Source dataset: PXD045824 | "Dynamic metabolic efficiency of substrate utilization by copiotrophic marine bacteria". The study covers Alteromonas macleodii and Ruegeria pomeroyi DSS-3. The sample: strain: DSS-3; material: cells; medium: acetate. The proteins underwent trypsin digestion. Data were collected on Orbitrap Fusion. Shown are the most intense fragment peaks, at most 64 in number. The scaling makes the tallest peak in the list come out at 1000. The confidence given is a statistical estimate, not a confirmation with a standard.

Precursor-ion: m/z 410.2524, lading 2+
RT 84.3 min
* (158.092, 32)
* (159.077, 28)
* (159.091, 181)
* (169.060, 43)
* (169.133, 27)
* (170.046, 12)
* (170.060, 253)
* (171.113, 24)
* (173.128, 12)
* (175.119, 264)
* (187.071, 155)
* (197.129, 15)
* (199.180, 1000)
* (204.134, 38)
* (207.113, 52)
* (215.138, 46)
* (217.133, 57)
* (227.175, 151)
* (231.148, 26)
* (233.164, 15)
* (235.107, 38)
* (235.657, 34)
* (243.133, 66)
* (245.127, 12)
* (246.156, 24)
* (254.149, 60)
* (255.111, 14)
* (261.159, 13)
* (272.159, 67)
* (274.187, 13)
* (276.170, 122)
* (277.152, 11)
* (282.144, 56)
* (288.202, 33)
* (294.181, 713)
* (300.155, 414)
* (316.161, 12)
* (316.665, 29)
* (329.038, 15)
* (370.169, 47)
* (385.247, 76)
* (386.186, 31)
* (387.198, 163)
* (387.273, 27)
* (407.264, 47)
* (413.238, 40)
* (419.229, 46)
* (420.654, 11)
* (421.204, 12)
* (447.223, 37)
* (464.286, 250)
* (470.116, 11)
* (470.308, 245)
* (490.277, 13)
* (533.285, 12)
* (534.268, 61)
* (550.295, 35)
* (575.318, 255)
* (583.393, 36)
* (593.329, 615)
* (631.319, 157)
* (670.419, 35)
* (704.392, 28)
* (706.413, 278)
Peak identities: y2 +FK at 294.18, y3 +I at 407.26, y4 +G at 464.29, y5 +E at 593.33, y6 +I at 706.41, b2 +LI at 227.18, b4 +EG at 413.24, y2-H2O at 276.17, y2-NH3 at 277.15, y5-H2O at 575.32, a2 at 199.18, a4 at 385.25, int. EG-CO at 159.08, int. EG-H2O at 169.06, int. GI at 171.11, int. EG at 187.07, int. IE-CO at 215.14, int. IF-CO at 233.16, int. IE at 243.13, int. IF at 261.16, int. IEG-H2O at 282.14, int. IEG at 300.16, int. EGIF at 447.22
Best candidate: LIEGIFK
Confidence in the match: very strong
Lower-ranked matches: n/a
Monoisotopic mass: 818.4902 Da
Share of listed intensity explained: 66%
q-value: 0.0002
Protein match: phosphoserine transaminase (SPO3354, Q5LN58)
Location: 243-249
Species: Ruegeria pomeroyi
Precursor neutral mass: 818.490 Da